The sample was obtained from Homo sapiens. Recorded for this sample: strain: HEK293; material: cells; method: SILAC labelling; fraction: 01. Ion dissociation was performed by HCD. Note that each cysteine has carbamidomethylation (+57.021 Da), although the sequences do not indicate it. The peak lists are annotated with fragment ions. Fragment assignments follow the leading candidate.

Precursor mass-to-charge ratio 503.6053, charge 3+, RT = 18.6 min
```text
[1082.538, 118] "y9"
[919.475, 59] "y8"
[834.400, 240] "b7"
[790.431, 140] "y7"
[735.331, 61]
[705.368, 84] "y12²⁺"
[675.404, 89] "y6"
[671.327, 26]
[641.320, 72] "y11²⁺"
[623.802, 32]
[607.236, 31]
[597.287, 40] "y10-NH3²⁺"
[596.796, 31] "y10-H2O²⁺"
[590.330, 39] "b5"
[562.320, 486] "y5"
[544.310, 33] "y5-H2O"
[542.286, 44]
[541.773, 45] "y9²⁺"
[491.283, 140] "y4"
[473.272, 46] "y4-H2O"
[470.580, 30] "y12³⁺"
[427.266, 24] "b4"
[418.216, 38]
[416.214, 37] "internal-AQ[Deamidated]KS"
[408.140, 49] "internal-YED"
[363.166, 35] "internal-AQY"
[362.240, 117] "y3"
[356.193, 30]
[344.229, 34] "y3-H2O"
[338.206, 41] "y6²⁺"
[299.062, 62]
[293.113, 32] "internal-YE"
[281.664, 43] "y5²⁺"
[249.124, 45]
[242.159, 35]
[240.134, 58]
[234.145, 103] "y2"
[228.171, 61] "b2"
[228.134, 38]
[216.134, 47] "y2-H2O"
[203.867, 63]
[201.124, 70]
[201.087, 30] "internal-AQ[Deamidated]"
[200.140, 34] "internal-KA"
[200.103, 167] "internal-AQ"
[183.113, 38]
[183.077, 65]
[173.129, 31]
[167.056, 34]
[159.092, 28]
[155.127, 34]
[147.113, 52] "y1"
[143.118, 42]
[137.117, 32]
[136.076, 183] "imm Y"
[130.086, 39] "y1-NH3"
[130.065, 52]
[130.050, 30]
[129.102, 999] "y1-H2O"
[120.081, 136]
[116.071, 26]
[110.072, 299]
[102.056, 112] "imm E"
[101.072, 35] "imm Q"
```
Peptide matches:
  VKAQYEDIAQ[Deamidated]KSK, 99%
Modified residues: deamidation on Q10 | Formula: C66H109N17O23 | Monoisotopic mass: 1507.7882 Da | Protein match: Keratin, type II cytoskeletal 1 (KRT1, P04264) | Location: 354-366 | Taxon: Homo sapiens | Neutral mass: 1507.794 Da | Order taken from the database: A3-Q4